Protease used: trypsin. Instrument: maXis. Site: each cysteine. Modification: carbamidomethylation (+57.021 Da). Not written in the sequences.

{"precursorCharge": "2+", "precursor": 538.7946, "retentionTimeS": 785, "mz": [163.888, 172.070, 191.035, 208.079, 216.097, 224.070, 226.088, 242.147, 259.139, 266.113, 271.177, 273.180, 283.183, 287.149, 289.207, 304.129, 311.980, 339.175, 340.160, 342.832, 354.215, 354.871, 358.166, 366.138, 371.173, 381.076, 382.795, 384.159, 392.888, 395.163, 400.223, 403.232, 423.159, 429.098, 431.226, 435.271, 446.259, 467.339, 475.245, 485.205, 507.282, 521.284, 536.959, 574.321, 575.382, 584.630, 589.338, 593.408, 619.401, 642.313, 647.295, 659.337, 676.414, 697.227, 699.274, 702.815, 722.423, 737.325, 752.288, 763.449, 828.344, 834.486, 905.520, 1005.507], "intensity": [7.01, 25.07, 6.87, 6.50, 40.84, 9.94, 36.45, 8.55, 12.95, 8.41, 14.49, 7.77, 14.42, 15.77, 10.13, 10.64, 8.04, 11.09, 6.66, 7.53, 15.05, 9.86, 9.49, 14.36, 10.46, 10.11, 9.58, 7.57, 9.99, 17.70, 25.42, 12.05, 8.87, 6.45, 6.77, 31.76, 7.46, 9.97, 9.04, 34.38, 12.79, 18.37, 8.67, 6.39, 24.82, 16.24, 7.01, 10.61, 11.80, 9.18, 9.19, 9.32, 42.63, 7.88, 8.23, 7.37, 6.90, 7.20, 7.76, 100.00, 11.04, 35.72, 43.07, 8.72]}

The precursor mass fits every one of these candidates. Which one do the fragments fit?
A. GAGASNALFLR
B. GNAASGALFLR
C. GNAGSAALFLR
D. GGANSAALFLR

Best fit: B
The matched b and y ions number 4 for A, 8 for B, 6 for C and 4 for D.

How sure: 99%
Labelled peaks:
* 435.271 = y3
* 619.401 = y5
* 676.414 = y6
* 763.449 = y7
* 834.486 = y8
* 905.520 = y9
* 172.070 = b2
* 642.313 = b8
* 271.177 = y2-NH3
* 384.159 = b5-NH3
* 216.097 = int(ASG)